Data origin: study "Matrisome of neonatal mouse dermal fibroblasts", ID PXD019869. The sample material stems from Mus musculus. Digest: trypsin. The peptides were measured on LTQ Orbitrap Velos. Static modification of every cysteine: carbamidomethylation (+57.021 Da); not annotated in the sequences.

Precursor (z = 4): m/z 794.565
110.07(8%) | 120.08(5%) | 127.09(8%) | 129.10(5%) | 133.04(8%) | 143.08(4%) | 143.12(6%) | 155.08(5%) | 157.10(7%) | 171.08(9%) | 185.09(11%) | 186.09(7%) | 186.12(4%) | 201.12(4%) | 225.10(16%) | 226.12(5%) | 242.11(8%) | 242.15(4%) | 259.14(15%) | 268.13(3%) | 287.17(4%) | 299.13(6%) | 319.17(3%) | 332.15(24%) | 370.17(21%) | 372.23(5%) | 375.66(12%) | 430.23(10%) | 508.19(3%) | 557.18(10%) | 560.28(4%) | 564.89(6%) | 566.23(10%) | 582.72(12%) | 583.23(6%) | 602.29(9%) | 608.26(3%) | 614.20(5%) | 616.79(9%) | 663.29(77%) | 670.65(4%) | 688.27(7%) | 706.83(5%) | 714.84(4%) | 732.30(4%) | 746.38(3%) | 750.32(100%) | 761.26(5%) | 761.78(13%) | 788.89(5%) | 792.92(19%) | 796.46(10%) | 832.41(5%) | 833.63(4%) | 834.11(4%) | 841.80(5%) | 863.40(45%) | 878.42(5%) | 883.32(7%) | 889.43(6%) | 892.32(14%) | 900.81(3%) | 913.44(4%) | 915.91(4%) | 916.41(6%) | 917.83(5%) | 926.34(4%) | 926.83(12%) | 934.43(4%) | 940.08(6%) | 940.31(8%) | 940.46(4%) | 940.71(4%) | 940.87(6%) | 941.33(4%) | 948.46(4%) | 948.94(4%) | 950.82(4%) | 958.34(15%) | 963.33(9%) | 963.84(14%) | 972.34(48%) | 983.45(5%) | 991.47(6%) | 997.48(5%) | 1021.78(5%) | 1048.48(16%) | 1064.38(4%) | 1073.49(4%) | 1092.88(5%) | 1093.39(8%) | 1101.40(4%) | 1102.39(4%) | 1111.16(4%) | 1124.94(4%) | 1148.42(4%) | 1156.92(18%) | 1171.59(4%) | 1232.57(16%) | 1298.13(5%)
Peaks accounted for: 319.17 is y3, 566.23 is y5, 663.29 is y6, 332.15 is y6 2+, 750.32 is y7, 375.66 is y7 2+, 863.40 is y8, 991.47 is y9, 1048.48 is y10, 1232.57 is y12, 616.79 is y12 2+, 225.10 is b2, 557.18 is b5, 614.20 is b6, 761.26 is b7, 582.72 is b10 2+, 688.27 is b12 2+, 761.78 is b13 2+, 508.19 is b13 3+, 841.80 is b14 2+, 892.32 is b15 2+, 972.34 is b16 2+, 1064.38 is b18 2+, 1156.92 is b20 2+, 883.32 is b15-H2O 2+, 963.33 is b16-H2O 2+, 157.10 is int PS-CO, 185.09 is int PS, 186.09 is int GQ, 201.12 is int IS, 242.11 is int PSG, 242.15 is int QI, 370.17 is int PSGQ, 110.07 is imm. H, 120.08 is imm. F, 133.04 is imm. C(cam), 963.84 is b16-H2O 2+ M+1
Candidate peptides:
#1 HSCGDGFCSRPNM[Oxidation]CTCPSGQISPSCGSR (secure, 99%)
Modifications: oxidation on M13; Theoretical neutral mass: 3174.2253 Da; Bond coverage: 17 of 27; Source protein: Fibrillin-1 (Fbn1, Q61554); Location: 87-114; Precursor neutral mass: 3174.231 Da; Order taken from the database: H1-S2, C3-D5, C8-R10, P11-N12, P17-S18, S24-C25, G26-R28